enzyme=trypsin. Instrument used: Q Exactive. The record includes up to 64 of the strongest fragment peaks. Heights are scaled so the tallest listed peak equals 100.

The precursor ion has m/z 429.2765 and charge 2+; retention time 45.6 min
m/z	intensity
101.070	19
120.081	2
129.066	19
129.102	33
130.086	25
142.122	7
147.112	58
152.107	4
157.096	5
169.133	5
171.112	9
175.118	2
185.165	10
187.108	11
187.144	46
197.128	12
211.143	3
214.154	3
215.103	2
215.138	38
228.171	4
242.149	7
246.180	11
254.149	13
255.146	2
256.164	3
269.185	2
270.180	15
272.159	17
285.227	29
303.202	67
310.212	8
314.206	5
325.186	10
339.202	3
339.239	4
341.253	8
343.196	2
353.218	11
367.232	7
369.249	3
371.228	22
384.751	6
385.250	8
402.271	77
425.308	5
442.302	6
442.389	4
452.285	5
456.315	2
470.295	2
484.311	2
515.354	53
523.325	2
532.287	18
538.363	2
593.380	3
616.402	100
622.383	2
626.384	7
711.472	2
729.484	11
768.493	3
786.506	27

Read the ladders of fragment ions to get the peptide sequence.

From precursor m/z 429.2765 and charge 2+, the neutral mass comes to 856.538 Da.

y ladder from the C-terminus, baseline water + proton = 19.018:
y1 147.112: +128.094 = K
y2 246.180: +99.068 = V
y3 303.202: +57.022 = G
y4 402.271: +99.069 = V
y5 515.354: +113.083 = L/I
y6 616.402: +101.048 = T
y7 729.484: +113.082 = L/I
y8 786.506: +57.022 = G
What is left from the last y ion to MH+: 71.04 = A

b series, N-terminal residue first, counted from a proton (1.007):
b ion 129.066: +128.059 = a gap that may be Q, or A + G (this step gives no order)
b ion 242.149: +113.083 = L/I
b ion 343.196: +101.047 = T

The spectrum is assigned to AGLTIVGVK, calculated mass 856.538 Da. Note that the steps do not separate L from I.

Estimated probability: 0.99
Fragment ions: 101.07 [a2] | 129.07 [b2] | 129.10 [y1-H2O] | 130.09 [y1-NH3] | 147.11 [y1] | 157.10 [internal VG] | 171.11 [internal GL] | 187.14 [internal LT-CO] | 197.13 [internal LT-H2O] | 214.15 [a3] | 215.14 [internal LT] | 228.17 [y2-H2O] | 242.15 [b3] | 246.18 [y2] | 254.15 [internal GLT-H2O] | 256.16 [internal VGV] | 270.18 [internal IVG] | 272.16 [internal GLT] | 303.20 [y3] | 314.21 [internal TIV] | 325.19 [b4-H2O] | 343.20 [b4] | 369.25 [internal IVGV] | 371.23 [internal TIVG] | 384.75 [y8-H2O(2+)] | 402.27 [y4] | 515.35 [y5] | 616.40 [y6] | 711.47 [y7-H2O] | 729.48 [y7] | 768.49 [y8-H2O] | 786.51 [y8]